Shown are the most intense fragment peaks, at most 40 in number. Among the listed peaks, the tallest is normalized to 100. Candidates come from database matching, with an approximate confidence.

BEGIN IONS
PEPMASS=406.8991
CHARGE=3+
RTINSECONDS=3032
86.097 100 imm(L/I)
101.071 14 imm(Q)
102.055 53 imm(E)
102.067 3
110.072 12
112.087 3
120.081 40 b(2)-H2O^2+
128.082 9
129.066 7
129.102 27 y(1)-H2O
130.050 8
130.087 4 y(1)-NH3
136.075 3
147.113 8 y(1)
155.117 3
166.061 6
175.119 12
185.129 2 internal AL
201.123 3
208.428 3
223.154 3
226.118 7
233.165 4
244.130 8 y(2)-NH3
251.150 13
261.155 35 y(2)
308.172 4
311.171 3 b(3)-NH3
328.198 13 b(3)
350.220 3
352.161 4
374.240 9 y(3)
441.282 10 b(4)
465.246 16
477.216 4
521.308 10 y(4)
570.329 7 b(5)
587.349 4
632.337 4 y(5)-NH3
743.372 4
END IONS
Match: KQALEQFINK, 0.99
Elemental formula: C55H91N15O16; Theoretical neutral mass: 1217.6768 Da; Precursor error: -1.1 ppm; Bond coverage: 7 of 9; Precursor neutral mass: 1217.675 Da

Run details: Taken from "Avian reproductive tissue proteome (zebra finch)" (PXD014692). The sample was sourced from Taeniopygia guttata. Sample conditions: run type: fraction series; extract: RIPA buffer protein extract, SDS-PAGE in-gel tryptic digest. The digesting enzyme was trypsin. Fragmentation: HCD; instrument: Q Exactive.